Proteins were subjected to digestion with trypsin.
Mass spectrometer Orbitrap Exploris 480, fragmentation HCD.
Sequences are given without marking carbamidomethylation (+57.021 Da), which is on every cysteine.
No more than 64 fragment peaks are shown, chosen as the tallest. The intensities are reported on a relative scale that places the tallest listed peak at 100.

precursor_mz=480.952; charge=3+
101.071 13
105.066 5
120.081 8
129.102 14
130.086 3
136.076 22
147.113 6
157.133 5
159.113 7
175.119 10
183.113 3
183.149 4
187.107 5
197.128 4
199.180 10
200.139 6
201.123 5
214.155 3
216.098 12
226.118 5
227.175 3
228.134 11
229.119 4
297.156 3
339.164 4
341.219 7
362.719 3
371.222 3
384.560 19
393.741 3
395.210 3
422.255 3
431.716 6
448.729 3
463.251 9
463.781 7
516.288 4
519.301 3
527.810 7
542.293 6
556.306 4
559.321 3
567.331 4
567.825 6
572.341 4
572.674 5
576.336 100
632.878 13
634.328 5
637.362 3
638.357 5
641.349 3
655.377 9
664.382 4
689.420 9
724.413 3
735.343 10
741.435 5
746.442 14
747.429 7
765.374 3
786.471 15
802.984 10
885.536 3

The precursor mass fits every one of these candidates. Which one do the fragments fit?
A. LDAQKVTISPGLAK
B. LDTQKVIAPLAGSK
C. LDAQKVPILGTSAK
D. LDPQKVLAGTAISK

Which one? C, LDAQKVPILGTSAK.

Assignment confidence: 99%
What each peak is:
| m/z | ion |
|---|---|
| 576.336 | y6 |
| 786.471 | y8 |
| 129.102 | y1-H2O |
| 101.071 | Q immonium |
| 689.420 | y7 |
| 655.377 | b6 |
| 463.251 | y5 |
| 147.113 | y1 |
| 200.139 | y2-H2O |
| 638.357 | b6-NH3 |
| 201.123 | a2 |
| 229.119 | b2 |
| 556.306 | b5 |
| 664.382 | y13++ |
| 130.086 | y1-NH3 |
| 637.362 | b6-H2O |
| 885.536 | y9 |
| 393.741 | y8++ |